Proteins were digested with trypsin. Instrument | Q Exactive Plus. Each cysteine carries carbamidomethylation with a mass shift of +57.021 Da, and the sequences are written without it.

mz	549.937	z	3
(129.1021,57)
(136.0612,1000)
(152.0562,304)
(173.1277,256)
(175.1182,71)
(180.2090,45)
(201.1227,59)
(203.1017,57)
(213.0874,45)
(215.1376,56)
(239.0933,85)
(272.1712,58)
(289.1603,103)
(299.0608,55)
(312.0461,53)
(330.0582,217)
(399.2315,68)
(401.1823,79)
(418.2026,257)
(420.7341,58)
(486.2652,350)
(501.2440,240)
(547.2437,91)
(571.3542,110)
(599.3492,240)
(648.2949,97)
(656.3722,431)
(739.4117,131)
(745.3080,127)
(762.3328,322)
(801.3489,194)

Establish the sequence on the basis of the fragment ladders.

The precursor is at m/z 549.937, its charge is 3+, and its neutral mass is 1646.789 Da.

y ladder (C-terminus first), start = water + proton (19.018):
y1 175.1182: +156.1004 = R
y2 289.1603: +114.0421 = N
y3 418.2026: +129.0423 = E
y4 547.2437: +129.0411 = E
y5 648.2949: +101.0512 = T
y6 762.3328: +114.0379 = N
Interval from the last y ion to the full peptide (MH+): 885.46 = a stretch that the mass alone does not identify

Beginning at a proton (1.007), read the b ions from the N-terminus:
b? 399.2315: +398.2242 = a stretch that the mass alone does not identify
b? 486.2652: +87.0337 = S
b? 599.3492: +113.0840 = L/I
b? 656.3722: +57.0230 = G

Joining the ladders at b 656.3722 and y 762.3328: 230.10 = tentatively E + T, or M + V, order unknown

Partial sequence: [gap 398.2242]SLG[gap 230.10]NTEENR. L is written for L/I.

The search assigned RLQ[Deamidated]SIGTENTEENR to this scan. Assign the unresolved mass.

RLQ[Deamidated] weighs 398.228, for the gap of 398.2242.
TE weighs 230.090, for the gap of 230.10.
Its calculated mass is 1646.786 Da, and the precursor gives 1646.789.

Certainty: 95%
Ion assignments:
| m/z | ion |
|---|---|
| 173.1277 | int SI-CO |
| 175.1182 | y1 |
| 201.1227 | int SI |
| 289.1603 | y2 |
| 399.2315 | b3 |
| 418.2026 | y3 |
| 486.2652 | b4 |
| 547.2437 | y4 |
| 571.3542 | a5 |
| 599.3492 | b5 |
| 648.2949 | y5 |
| 656.3722 | b6 |
| 739.4117 | b7-H2O |
| 745.3080 | y6-NH3 |
| 762.3328 | y6 |